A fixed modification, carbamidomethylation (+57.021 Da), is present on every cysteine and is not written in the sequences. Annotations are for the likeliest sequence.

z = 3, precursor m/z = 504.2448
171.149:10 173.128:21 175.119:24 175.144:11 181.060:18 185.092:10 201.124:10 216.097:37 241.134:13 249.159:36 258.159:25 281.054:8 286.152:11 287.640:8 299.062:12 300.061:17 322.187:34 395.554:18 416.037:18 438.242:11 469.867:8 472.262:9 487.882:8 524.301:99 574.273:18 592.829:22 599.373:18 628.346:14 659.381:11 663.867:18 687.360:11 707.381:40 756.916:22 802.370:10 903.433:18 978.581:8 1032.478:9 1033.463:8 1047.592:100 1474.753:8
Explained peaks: y1 = 175.119 | a2 = 249.159 | y4^2+ = 287.640 | y2 = 322.187 | y4 = 574.273 | y5 = 687.360 | y7 = 903.433 | y8 = 1032.478
Peptide matches:
* YLTTETDIHDFR - almost certain, 99%
Modifications: none; Molecular formula: C67H99N17O23; Monoisotopic mass: 1509.7100 Da; Precursor mass error: +1.7 ppm; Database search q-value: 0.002

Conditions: Species: Mustela nigripes. The sample: material: semen (pooled by diet group); method: C18 nanoLC 60 min, Orbitrap Exploris 480, data-dependent acquisition. Enzymatic digestion was performed using trypsin.